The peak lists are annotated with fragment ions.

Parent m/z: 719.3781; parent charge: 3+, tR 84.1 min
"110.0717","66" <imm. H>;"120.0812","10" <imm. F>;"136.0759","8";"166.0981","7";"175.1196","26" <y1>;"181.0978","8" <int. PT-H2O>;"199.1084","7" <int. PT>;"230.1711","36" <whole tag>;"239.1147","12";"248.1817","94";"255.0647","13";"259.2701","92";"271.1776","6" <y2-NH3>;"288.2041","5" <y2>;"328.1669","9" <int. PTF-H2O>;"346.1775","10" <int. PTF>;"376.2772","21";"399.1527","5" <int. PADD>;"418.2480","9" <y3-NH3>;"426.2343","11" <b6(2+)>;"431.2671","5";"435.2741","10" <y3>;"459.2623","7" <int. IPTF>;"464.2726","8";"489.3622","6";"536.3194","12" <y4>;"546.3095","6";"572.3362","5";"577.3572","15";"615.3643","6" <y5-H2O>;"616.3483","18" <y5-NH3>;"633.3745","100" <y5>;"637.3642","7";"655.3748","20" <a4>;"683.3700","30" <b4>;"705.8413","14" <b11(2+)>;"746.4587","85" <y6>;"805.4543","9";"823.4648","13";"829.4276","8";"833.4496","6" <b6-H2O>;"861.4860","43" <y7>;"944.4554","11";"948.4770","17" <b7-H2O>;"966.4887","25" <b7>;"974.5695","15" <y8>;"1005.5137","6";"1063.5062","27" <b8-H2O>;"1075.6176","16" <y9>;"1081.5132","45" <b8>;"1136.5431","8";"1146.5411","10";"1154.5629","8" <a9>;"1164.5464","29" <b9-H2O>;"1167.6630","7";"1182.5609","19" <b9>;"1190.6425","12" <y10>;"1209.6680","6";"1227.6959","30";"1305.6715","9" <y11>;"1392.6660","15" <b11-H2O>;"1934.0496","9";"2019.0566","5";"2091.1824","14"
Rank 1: (+229.16)-HTSQPADDTLDIPTFLR
Posterior probability: 99%
Mods: a TMT 6/10/11-plex tag on the N-terminus
Calculated monoisotopic mass: 2155.1112 Da
Explained intensity: 65%
Bond coverage: 12 of 16
Organism: Bacillus subtilis
Order not shown by the fragments: H1-Q4, P5-A6

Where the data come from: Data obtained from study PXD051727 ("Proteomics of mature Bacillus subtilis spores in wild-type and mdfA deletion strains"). Taxonomy: Bacillus subtilis PY79. Sample details: strain: PY79; material: mature spores; extract: high pH reversed-phase peptide fraction; fraction: 3. The peptides result from digestion with trypsin. The mass spectrometer used for acquisition was Orbitrap Fusion.